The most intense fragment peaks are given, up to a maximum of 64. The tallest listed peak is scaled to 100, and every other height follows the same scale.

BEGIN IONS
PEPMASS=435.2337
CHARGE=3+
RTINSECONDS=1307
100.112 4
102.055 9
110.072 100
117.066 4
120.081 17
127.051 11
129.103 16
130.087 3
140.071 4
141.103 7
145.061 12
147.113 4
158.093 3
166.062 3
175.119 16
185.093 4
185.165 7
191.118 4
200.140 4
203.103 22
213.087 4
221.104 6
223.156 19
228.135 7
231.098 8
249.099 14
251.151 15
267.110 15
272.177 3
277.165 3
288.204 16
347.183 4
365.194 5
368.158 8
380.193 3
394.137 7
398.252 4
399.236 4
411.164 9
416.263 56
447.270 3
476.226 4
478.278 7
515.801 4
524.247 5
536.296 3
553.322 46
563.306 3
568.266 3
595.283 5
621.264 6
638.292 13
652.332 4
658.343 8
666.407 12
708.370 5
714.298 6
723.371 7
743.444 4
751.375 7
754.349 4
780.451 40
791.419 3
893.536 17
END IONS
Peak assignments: y1+ +R = 175.119, y2+ +L = 288.204, y3+ +Q = 416.263, y4+ +H = 553.322, y4++ = 277.165, y5+ +I = 666.407, y6+ +N = 780.451, y7+ +I = 893.536, y7++ = 447.270, y8++ +H = 515.801, b1+ +(carb)-T = 145.061, b3+ +EH = 411.164, b4+ +I = 524.247, b5+ +N = 638.292, b6+ +I = 751.375, y1-NH3+ = 158.093, y3-H2O+ = 398.252, y3-NH3+ = 399.236, y4-NH3+ = 536.296, b5-NH3+ = 621.264, a1+ = 117.066, int IN-CO = 200.140, int HI-CO = 223.156, int IN = 228.135, int EH-H2O = 249.099, int HI = 251.151, int EH = 267.110, int HIN = 365.194, int EHI = 380.193, int HINI = 478.278, immonium E = 102.055, immonium H = 110.072
Suggested sequence: (carb)-TEHINIHQLR - 99%
Elemental formula: C55H90N20O17
Monoisotopic mass: 1302.6793 Da
Cleavages seen: 9 of 9
From protein: Hematopoietic lineage cell-specific protein (HCLS1, P14317)

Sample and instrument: The sample was sourced from Homo sapiens. Conditions of this sample: clinical group: histologically normal; time: adult; material: monocytes; extract: basic reversed-phase peptide fractionation; method: basic reversed-phase fractionation, LTQ Orbitrap Velos; fraction: 03. The proteins had been digested by trypsin. Ions fragmented via HCD.